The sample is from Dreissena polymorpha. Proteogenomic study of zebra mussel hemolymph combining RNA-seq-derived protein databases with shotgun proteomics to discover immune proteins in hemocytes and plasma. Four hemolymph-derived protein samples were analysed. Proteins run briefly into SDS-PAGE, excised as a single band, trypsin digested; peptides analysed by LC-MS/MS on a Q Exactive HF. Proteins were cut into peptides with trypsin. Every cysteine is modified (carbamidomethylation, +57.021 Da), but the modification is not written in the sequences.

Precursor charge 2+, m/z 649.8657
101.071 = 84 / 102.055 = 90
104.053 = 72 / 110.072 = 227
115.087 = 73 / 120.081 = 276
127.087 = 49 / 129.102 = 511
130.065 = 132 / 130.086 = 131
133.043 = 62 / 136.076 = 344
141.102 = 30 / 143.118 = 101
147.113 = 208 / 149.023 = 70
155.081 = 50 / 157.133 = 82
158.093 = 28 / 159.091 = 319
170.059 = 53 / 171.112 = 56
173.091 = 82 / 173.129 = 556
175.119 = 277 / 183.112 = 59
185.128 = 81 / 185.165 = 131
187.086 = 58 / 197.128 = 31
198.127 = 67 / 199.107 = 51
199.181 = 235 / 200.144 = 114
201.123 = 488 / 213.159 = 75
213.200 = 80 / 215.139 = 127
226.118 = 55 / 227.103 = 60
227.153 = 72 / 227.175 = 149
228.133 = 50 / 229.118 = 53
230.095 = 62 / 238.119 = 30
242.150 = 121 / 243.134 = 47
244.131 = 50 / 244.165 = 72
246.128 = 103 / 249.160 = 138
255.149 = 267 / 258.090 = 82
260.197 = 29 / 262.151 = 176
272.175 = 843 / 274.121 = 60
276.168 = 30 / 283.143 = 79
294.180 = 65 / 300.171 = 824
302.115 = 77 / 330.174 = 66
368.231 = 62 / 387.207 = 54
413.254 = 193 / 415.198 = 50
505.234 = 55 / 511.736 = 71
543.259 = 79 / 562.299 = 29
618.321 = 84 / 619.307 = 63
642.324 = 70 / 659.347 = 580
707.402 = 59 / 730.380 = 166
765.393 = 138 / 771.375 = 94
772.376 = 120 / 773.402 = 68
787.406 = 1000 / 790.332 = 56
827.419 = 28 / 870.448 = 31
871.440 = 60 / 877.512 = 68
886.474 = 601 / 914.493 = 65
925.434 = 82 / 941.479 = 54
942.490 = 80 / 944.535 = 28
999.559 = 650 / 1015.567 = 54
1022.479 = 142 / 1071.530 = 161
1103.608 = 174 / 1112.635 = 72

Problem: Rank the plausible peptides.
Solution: WLLVGAPSAQTR
Reliability: 0.99
Not ruled out: none

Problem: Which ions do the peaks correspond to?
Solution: imm Q = 101.071; y1-NH3 = 158.093; imm W = 159.091; y1 = 175.119; int. GAP = 226.118; int. VGA = 228.133; a2 = 272.175; y2 = 276.168; b2 = 300.171; y6(2+) = 330.174; b3 = 413.254; y5 = 562.299; y6-NH3 = 642.324; y6 = 659.347; y7 = 730.380; y8 = 787.406; y9 = 886.474; y10 = 999.559; y11 = 1112.635